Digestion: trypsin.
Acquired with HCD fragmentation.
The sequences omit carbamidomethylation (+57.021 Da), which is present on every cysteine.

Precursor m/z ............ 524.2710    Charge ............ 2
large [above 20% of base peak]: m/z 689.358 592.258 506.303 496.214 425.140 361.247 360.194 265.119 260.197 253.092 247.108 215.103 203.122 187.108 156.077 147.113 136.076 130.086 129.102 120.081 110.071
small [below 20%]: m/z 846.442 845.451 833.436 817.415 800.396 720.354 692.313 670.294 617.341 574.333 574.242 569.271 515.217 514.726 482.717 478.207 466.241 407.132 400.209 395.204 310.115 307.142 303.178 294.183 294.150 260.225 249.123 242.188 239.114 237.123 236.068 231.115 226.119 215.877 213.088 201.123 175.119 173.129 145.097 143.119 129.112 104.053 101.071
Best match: DVLKPMGCK
Confidence: very strong
Alternative assignments: -
PTMs: only the fixed ones | Calculated mass: 1046.5253 Da | Intensity explained: 26% | Cleavages seen: 5 of 8 | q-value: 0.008 | Species: Candida albicans | Measured neutral mass: 1046.527 Da
Interpreted peaks: 104.053 (immonium M), 129.102 (y1-H2O), 130.086 (y1-NH3), 147.113 (y1), 187.108 (a2), 215.103 (b2), 307.142 (y2), 592.258 (y5), 720.354 (y6), 833.436 (y7)